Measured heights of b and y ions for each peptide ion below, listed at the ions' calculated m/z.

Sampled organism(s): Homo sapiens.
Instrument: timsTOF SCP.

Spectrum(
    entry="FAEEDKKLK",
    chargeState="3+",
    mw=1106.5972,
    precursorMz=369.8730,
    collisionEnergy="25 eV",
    peaks=[(480.772, 100, "y8^2"), (760.456, 56, "y6"), (260.197, 54, "y2"), (388.292, 40, "y3"), (380.732, 39, "y6^2"), (348.155, 38, "b3"), (516.387, 36, "y4"), (445.253, 35, "y7^2"), (631.414, 26, "y5"), (889.499, 20, "y7")]
)

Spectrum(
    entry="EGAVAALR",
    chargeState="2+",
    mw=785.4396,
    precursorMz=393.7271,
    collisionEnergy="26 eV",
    peaks=[(529.346, 100, "y5"), (359.240, 90, "y3"), (600.383, 90, "y6"), (430.277, 73, "y4"), (657.404, 47, "y7")]
)

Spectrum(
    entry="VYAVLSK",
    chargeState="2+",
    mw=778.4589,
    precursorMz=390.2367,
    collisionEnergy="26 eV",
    peaks=[(263.139, 100, "b2"), (446.297, 98, "y4"), (517.334, 98, "y5"), (347.229, 88, "y3"), (334.176, 81, "b3"), (680.398, 80, "y6"), (234.145, 63, "y2")]
)

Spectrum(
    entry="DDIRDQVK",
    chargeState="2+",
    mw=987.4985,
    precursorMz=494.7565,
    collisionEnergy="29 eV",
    peaks=[(374.240, 100, "y3"), (743.332, 62, "b6"), (500.246, 59, "b4"), (246.181, 57, "y2"), (615.273, 56, "b5"), (842.400, 48, "b7"), (758.452, 40, "y6"), (645.368, 34, "y5")]
)

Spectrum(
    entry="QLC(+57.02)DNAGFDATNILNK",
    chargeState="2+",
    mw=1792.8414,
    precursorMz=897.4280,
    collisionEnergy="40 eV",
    peaks=[(487.324, 100, "y4"), (374.240, 64, "y3"), (261.156, 63, "y2"), (402.181, 60, "b3"), (631.250, 58, "b5"), (1035.547, 55, "y9"), (1307.532, 53, "b12"), (759.309, 42, "b7"), (702.288, 39, "b6"), (1092.568, 38, "y10"), (773.452, 35, "y7"), (888.479, 34, "y8"), (601.367, 19, "y5"), (702.414, 16, "y6"), (1163.605, 14, "y11")]
)

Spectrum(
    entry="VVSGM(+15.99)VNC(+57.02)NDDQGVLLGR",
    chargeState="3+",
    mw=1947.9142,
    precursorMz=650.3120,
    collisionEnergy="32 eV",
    peaks=[(345.224, 100, "y3"), (458.309, 96, "y4"), (557.377, 88, "y5"), (371.732, 85, "y7^2"), (623.796, 78, "y11^2"), (286.176, 77, "b3"), (343.198, 73, "b4"), (232.140, 71, "y2"), (863.375, 69, "b8"), (614.398, 67, "y6"), (490.233, 63, "b5"), (543.781, 60, "y10^2"), (589.301, 59, "b6"), (703.344, 54, "b7"), (1092.445, 54, "b10"), (742.457, 47, "y7"), (972.511, 46, "y9"), (1246.584, 44, "y11"), (875.896, 36, "y16^2"), (730.352, 31, "y13^2"), (1086.554, 22, "y10"), (1207.472, 15, "b11"), (857.484, 6, "y8")]
)

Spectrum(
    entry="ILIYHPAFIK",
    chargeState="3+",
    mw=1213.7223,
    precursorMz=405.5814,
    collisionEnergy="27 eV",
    peaks=[(575.355, 100, "y5"), (260.197, 71, "y2"), (438.242, 68, "y7^2"), (407.265, 56, "y3"), (875.477, 41, "y7"), (712.414, 29, "y6"), (478.302, 29, "y4")]
)

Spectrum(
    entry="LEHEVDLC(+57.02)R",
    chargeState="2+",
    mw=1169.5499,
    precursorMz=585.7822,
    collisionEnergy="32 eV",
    peaks=[(380.193, 100, "b3"), (563.261, 86, "y4"), (662.329, 77, "y5"), (448.234, 70, "y3"), (509.235, 67, "b4"), (791.372, 63, "y6"), (723.331, 58, "b6"), (928.431, 55, "y7"), (335.150, 54, "y2"), (608.304, 43, "b5")]
)

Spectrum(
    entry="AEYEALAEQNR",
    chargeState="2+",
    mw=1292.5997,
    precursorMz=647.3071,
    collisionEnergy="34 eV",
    peaks=[(801.421, 100, "y7"), (289.162, 64, "y2"), (417.220, 62, "y3"), (364.150, 47, "b3"), (493.193, 42, "b4"), (617.300, 35, "y5"), (1005.452, 34, "b9"), (730.384, 30, "y6"), (877.394, 30, "b8"), (677.314, 29, "b6"), (546.263, 28, "y4"), (748.351, 25, "b7"), (930.464, 22, "y8"), (1093.527, 20, "y9"), (564.230, 17, "b5")]
)

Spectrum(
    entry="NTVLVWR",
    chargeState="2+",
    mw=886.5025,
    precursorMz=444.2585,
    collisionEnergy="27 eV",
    peaks=[(672.419, 100, "y5"), (573.351, 95, "y4"), (460.267, 68, "y3"), (216.098, 54, "b2"), (361.198, 36, "y2"), (773.467, 16, "y6"), (713.398, 6, "b6")]
)

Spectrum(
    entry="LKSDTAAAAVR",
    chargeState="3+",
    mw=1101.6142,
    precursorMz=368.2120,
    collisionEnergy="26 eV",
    peaks=[(487.299, 100, "y5"), (545.293, 51, "b5"), (616.330, 46, "b6"), (242.186, 46, "b2"), (558.336, 44, "y6"), (345.224, 40, "y3"), (431.225, 37, "y9^2"), (444.245, 37, "b4"), (274.187, 36, "y2"), (416.262, 36, "y4"), (861.442, 31, "y9"), (329.218, 21, "b3")]
)

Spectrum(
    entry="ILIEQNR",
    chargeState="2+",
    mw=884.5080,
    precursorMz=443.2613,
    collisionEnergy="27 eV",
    peaks=[(659.347, 100, "y5"), (772.431, 48, "y6"), (546.263, 30, "y4"), (289.162, 26, "y2"), (227.175, 16, "b2"), (597.361, 13, "b5"), (417.220, 11, "y3")]
)

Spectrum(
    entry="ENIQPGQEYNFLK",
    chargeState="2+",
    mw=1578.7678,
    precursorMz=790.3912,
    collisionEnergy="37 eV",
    peaks=[(1095.547, 100, "y9"), (684.372, 97, "y5"), (357.177, 94, "b3"), (813.414, 86, "y6"), (998.494, 86, "y8"), (521.308, 84, "y4"), (896.411, 69, "b8"), (485.235, 68, "b4"), (1223.605, 61, "y10"), (639.310, 54, "b6"), (941.473, 52, "y7"), (244.093, 49, "b2"), (582.288, 26, "b5")]
)

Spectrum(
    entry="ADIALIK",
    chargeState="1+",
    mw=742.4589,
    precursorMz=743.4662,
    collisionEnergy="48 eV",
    peaks=[(371.193, 100, "b4"), (484.277, 83, "b5"), (373.281, 57, "y3"), (300.155, 46, "b3"), (597.361, 44, "b6"), (444.318, 28, "y4"), (557.402, 27, "y5"), (260.197, 26, "y2")]
)